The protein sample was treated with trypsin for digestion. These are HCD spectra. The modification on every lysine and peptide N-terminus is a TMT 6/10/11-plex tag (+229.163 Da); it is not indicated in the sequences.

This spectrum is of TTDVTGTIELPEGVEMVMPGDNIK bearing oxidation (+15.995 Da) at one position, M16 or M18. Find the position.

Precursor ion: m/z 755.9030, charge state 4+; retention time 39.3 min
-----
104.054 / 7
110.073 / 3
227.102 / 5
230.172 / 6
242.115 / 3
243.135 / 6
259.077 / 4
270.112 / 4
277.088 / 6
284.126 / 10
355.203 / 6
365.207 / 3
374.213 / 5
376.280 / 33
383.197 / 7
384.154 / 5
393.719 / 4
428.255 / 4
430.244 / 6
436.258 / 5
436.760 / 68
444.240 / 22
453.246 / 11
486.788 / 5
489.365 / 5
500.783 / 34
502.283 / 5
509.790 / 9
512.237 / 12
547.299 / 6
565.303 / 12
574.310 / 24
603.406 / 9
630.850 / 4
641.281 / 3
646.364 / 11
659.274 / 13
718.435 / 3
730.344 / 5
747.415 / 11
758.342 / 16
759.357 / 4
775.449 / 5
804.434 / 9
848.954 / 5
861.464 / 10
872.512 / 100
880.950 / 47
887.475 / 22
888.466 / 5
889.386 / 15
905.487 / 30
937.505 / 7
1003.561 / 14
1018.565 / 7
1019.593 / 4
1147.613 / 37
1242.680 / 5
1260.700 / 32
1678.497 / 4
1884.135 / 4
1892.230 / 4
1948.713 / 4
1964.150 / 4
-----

The observation of y7++ at 502.283 and y7 at 1003.561 is consistent with M16 and inconsistent with M18. Site = M16; peptide = TTDVTGTIELPEGVEM[Oxidation]VMPGDNIK.

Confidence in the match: 95%
Matched peaks: 104.054 Imm-M, 230.172 cleaved tag, 243.135 internal IE, 259.077 internal EM[Oxidation]-H2O, 270.112 internal PGD, 277.088 internal EM[Oxidation], 284.126 internal PEG, 376.280 y1, 383.197 internal PEGV, 384.154 internal PGDN, 436.760 y6++, 489.365 y2, 502.283 y7++, 512.237 internal PEGVE, 547.299 b3, 603.406 y3, 646.364 b4, 659.274 internal PEGVEM[Oxidation], 718.435 y4, 747.415 b5, 775.449 y5, 804.434 b6, 848.954 y14-CH4SO++, 872.512 y6, 880.950 y14++, 887.475 b7-H2O, 905.487 b7, 937.505 y15++, 1003.561 y7, 1018.565 b8, 1147.613 b9, 1242.680 b10-H2O, 1260.700 b10